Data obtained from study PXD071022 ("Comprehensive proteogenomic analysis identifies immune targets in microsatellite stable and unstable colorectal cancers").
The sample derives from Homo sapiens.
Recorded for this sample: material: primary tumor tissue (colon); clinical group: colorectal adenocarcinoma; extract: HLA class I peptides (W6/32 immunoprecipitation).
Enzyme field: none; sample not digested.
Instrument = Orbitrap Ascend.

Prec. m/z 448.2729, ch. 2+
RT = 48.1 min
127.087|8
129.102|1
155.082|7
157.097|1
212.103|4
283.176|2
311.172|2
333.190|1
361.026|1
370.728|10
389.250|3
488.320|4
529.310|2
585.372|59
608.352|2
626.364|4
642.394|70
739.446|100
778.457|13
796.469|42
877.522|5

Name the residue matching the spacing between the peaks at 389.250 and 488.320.
A difference of 99.070 is observed; it matches valine (V), residue mass 99.068.

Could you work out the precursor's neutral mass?
894.531 Da, i.e. (m/z − 1.00728) × 2.

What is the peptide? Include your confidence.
{"VGPGPVRTL": "confident"}

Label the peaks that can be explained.
127.087 [internal GP-CO]; 129.102 [a2]; 155.082 [internal GP]; 157.097 [b2]; 212.103 [internal GPG]; 283.176 [a4]; 311.172 [b4]; 389.250 [y3]; 488.320 [y4]; 585.372 [y5]; 608.352 [internal PGPVRT]; 642.394 [y6]; 739.446 [y7]; 778.457 [y8-H2O]; 796.469 [y8]

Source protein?
Rho guanine nucleotide exchange factor 10-like protein (ARHGEF10L, Q9HCE6), residues 969 to 977.

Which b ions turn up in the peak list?
b2 and b4.

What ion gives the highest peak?
The signal at m/z 739.446 corresponds to y7, namely the last 7 residues (PGPVRTL), charge 1+.

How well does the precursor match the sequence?
The error is +2.8 ppm relative to the theoretical m/z of 448.2716.